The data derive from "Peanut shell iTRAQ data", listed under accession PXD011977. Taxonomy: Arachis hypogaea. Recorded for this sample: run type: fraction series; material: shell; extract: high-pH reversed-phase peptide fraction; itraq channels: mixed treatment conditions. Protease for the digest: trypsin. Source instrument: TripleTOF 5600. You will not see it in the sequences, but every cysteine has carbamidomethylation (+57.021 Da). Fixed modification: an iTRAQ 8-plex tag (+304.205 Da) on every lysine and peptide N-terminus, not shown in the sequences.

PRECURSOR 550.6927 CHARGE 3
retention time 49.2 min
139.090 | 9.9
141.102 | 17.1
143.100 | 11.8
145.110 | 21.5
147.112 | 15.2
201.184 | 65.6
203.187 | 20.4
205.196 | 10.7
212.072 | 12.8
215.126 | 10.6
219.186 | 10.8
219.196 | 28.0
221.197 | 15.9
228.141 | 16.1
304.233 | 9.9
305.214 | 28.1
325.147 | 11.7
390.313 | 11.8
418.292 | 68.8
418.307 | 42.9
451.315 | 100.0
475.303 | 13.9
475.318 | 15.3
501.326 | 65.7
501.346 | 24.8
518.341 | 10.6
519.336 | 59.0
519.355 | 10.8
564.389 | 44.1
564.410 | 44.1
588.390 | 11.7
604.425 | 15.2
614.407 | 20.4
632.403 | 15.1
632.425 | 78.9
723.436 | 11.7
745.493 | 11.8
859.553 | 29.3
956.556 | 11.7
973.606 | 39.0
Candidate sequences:
1) LTIINNLLK (confidence 99%)
Elemental formula: C62[13C]14H136N18[15N]2O19; Intensity explained: 52%; Bonds covered: 7 of 8
Identified fragments: {"305.214": "whole tag", "418.292": "b_1", "451.315": "y_1", "501.326": "b_2-H2O", "519.336": "b_2", "564.410": "y_2", "604.425": "a_3", "614.407": "b_3-H2O", "632.425": "b_3", "859.553": "b_5", "956.556": "b_6-NH3", "973.606": "b_6"}